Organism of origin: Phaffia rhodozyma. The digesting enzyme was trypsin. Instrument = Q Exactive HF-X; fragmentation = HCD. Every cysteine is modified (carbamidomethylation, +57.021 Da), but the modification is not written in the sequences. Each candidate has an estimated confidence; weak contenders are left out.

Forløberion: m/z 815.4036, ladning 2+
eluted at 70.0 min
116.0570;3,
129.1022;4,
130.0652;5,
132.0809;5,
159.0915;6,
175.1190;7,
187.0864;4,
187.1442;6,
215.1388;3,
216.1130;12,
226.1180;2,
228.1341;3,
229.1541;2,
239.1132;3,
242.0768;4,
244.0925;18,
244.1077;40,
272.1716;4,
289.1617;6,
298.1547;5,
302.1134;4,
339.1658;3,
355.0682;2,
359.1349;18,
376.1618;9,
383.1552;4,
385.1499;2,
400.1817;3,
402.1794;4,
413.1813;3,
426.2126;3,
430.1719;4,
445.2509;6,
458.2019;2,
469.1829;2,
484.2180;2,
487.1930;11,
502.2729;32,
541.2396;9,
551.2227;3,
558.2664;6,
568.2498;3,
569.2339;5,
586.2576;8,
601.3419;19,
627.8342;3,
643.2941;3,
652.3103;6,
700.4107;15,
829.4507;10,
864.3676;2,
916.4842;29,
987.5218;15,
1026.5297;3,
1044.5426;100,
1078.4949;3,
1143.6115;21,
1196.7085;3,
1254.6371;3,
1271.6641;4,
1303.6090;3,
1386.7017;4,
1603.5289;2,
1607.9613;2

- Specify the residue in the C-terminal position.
  That is arginine (R).

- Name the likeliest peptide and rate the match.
  GWDQVGASEVVGGVNR
Conf.: 99%

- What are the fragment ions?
  175.1190 -> y1+ +R | 289.1617 -> y2+ +N | 445.2509 -> y4+ +GV | 502.2729 -> y5+ +G | 601.3419 -> y6+ +V | 700.4107 -> y7+ +V | 829.4507 -> y8+ +E | 916.4842 -> y9+ +S | 987.5218 -> y10+ +A | 1044.5426 -> y11+ +G | 1143.6115 -> y12+ +V | 1271.6641 -> y13+ +Q | 1386.7017 -> y14+ +D | 244.1077 -> b2+ +GW | 359.1349 -> b3+ +D | 487.1930 -> b4+ +Q | 586.2576 -> b5+ +V | 1026.5297 -> y11-H2O+ | 1254.6371 -> y13-NH3+ | 469.1829 -> b4-H2O+ | 568.2498 -> b5-H2O+ | 569.2339 -> b5-NH3+ | 216.1130 -> a2+ | 558.2664 -> a5+ | 228.1341 -> internal QV | 244.0925 -> internal DQ | 302.1134 -> internal WD | 400.1817 -> internal DQVG | 430.1719 -> internal WDQ | 159.0915 -> imm. W

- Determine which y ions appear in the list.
  y1, y2, y4, y5, y6, y7, y8, y9, y10, y11, y12, y13 and y14.

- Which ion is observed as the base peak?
  It is y11+ at m/z 1044.5426: the last 11 residues (GASEVVGGVNR), charge 1+.

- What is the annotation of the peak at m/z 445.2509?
  m/z 445.2509 = y4+; the last 4 residues (GVNR), charge 1+.